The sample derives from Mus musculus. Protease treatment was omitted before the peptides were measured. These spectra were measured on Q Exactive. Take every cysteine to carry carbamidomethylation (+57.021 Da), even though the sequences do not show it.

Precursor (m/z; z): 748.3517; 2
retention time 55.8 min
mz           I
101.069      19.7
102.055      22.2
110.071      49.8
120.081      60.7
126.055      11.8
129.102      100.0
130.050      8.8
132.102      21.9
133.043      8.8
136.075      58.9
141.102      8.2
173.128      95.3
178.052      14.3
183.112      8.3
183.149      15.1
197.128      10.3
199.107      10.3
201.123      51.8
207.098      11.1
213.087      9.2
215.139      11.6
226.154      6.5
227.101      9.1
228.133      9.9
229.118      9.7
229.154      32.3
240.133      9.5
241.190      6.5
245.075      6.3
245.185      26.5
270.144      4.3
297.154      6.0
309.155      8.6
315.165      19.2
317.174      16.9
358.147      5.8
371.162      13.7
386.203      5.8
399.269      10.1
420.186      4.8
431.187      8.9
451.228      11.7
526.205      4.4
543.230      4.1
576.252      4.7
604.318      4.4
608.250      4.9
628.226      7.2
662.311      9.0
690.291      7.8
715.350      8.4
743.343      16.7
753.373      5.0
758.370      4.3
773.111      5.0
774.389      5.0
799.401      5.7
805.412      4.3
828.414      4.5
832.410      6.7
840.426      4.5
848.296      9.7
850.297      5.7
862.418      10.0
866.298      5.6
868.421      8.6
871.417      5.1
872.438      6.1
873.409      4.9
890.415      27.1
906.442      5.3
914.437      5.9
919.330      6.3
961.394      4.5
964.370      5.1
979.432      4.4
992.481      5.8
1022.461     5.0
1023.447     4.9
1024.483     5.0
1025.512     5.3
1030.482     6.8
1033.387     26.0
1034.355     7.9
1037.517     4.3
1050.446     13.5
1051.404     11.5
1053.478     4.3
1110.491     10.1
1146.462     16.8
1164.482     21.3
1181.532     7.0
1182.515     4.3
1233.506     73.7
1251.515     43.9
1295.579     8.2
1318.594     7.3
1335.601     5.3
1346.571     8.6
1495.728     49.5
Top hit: SLNAGYHFCGGSLI
How sure: almost certain
PTMs: only the fixed ones; Molecular formula: C66H98N18O20S; Precursor mass error: -2.5 ppm; Matched intensity: 48%; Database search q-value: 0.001; Order not fixed by the main ion series: S1-L2, Y6-H7
Peak assignments: 110.071 is Imm-H, 120.081 is Imm-F, 132.102 is y1, 133.043 is Imm-C(cam), 136.075 is Imm-Y, 173.128 is a2, 183.112 is b2-18, 201.123 is b2, 228.133 is LN internal, 245.185 is y2, 297.154 is b3-18, 315.165 is b3, 358.147 is GYH internal, 386.203 is b4, 715.350 is a7, 743.343 is b7, 862.418 is a8, 890.415 is b8, 1050.446 is b9, 1053.478 is y9, 1110.491 is y10, 1146.462 is b11-18, 1164.482 is b11, 1181.532 is y11, 1233.506 is b12-18, 1251.515 is b12, 1295.579 is y12